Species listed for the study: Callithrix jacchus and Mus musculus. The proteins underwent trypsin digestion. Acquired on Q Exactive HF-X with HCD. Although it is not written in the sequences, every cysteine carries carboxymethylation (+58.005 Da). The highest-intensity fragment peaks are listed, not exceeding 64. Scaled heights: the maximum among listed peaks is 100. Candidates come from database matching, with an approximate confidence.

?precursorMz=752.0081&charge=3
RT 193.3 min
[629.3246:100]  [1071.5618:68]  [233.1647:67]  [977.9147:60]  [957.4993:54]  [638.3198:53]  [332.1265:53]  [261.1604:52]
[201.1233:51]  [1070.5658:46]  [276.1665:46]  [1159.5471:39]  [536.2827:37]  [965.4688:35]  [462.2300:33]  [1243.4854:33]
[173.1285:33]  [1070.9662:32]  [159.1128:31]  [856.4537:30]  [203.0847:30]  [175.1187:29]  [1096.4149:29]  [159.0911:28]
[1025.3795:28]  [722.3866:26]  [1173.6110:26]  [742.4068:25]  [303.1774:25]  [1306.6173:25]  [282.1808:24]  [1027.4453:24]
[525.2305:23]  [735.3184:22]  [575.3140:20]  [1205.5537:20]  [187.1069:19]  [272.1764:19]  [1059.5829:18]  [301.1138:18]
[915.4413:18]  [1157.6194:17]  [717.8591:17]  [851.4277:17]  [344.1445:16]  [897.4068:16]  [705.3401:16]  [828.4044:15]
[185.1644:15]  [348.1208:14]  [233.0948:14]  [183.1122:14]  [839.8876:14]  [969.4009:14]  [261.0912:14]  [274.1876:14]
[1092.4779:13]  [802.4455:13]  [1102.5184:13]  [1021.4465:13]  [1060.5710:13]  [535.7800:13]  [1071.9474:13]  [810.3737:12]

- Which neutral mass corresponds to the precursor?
  M = (m/z − 1.00728) × 3 = 2253.002 Da.

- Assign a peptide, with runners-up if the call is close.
  ISVCDEDKFGHNEFIGETR
Probability: 99%

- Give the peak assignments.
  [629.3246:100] [unassigned]  [1071.5618:68] [unassigned]  [233.1647:67] [unassigned]  [977.9147:60] [y16(2+)]  [957.4993:54] [unassigned]  [638.3198:53] [unassigned]  [332.1265:53] [unassigned]  [261.1604:52] [unassigned]
[201.1233:51] [b2]  [1070.5658:46] [unassigned]  [276.1665:46] [y2]  [1159.5471:39] [y10]  [536.2827:37] [unassigned]  [965.4688:35] [y8]  [462.2300:33] [y4]  [1243.4854:33] [unassigned]
[173.1285:33] [a2]  [1070.9662:32] [y18(2+)]  [159.1128:31] [unassigned]  [856.4537:30] [unassigned]  [203.0847:30] [unassigned]  [175.1187:29] [y1]  [1096.4149:29] [unassigned]  [159.0911:28] [unassigned]
[1025.3795:28] [unassigned]  [722.3866:26] [y6]  [1173.6110:26] [unassigned]  [742.4068:25] [unassigned]  [303.1774:25] [unassigned]  [1306.6173:25] [y11]  [282.1808:24] [b3-H2O]  [1027.4453:24] [y17(2+)]
[525.2305:23] [unassigned]  [735.3184:22] [unassigned]  [575.3140:20] [y5]  [1205.5537:20] [unassigned]  [187.1069:19] [unassigned]  [272.1764:19] [unassigned]  [1059.5829:18] [unassigned]  [301.1138:18] [unassigned]
[915.4413:18] [unassigned]  [1157.6194:17] [unassigned]  [717.8591:17] [y12(2+)]  [851.4277:17] [y7]  [344.1445:16] [unassigned]  [897.4068:16] [y15(2+)]  [705.3401:16] [unassigned]  [828.4044:15] [unassigned]
[185.1644:15] [unassigned]  [348.1208:14] [int(SVC)]  [233.0948:14] [unassigned]  [183.1122:14] [b2-H2O]  [839.8876:14] [y14(2+)]  [969.4009:14] [y16-NH3(2+)]  [261.0912:14] [unassigned]  [274.1876:14] [unassigned]
[1092.4779:13] [unassigned]  [802.4455:13] [unassigned]  [1102.5184:13] [y9]  [1021.4465:13] [unassigned]  [1060.5710:13] [unassigned]  [535.7800:13] [unassigned]  [1071.9474:13] [unassigned]  [810.3737:12] [unassigned]

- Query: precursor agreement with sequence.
  The computed m/z is 752.0075; the error is therefore +0.7 ppm.

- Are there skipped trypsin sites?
  1, namely after K8.

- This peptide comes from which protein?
  Rabphilin-3A (Rph3a, P47708, Mus musculus), residues 467 to 485; the same sequence is also encoded elsewhere (other genes: 1).